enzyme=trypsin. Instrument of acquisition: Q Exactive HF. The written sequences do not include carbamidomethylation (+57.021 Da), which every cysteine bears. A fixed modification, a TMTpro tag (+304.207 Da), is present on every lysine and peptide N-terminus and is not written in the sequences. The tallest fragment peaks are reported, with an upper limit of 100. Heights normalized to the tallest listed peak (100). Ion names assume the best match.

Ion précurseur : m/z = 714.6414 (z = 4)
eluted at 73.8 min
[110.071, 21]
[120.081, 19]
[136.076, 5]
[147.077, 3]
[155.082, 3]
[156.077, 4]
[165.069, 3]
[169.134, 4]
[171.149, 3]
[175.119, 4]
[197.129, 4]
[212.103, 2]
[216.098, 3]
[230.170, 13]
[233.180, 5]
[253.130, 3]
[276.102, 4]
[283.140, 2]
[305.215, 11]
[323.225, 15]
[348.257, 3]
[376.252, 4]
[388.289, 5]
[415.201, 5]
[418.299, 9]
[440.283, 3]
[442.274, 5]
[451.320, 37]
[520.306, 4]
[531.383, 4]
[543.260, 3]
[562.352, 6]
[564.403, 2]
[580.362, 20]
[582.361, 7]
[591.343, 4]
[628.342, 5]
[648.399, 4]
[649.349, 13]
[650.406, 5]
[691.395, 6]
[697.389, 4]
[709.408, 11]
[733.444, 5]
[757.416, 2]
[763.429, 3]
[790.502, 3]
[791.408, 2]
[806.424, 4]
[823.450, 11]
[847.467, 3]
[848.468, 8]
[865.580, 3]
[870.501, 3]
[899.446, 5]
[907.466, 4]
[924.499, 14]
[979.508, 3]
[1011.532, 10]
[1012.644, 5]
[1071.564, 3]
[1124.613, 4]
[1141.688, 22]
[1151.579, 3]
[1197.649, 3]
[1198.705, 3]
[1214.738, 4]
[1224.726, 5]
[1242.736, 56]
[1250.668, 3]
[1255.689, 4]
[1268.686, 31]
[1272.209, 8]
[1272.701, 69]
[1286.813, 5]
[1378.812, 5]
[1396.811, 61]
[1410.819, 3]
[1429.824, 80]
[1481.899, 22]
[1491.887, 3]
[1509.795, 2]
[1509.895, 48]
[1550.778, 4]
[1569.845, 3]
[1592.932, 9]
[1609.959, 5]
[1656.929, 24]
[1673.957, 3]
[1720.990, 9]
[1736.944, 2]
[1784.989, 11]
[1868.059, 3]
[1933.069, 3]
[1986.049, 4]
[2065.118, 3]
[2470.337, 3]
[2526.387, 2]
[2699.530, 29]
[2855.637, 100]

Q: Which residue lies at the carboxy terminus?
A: Residue: lysine (K).

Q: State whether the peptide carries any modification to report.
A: Yes. Modification entry: oxidation on M9.

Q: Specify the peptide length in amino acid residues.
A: It contains 16 residues.

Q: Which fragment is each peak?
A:
451.320  y1 +K
580.362  y2 +E
709.408  y3 +E
823.450  y4 +N
924.499  y5 +T
1071.564  y6 +F
865.580  b2 +QK
1012.644  b3 +F
1141.688  b4 +E
1242.736  b5 +T
1396.811  b7 +PG
1509.895  b8 +I
1656.929  b9 +M(ox)
1784.989  b10 +Q
562.352  y2-18
691.395  y3-18
806.424  y4-17
907.466  y5-17
1224.726  b5-18
1378.812  b7-18
1491.887  b8-18
1592.932  b9-64
1720.990  b10-64
1868.059  b11-64
1214.738  a5
1481.899  a8
415.201  int. PGIM(ox)
543.260  int. PGIM(ox)Q
120.081  Imm-F
305.215  whole tag

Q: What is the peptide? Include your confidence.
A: QKFETPGIM(ox)QFTNEEK (confidence 99%)
Looks chimeric with: LLSDDMK, 2+, precursor 715.41. Ions: b2 531.383, y2 582.361, y3 697.389, b4 733.444, b5 848.468, y5 899.446, b6 979.508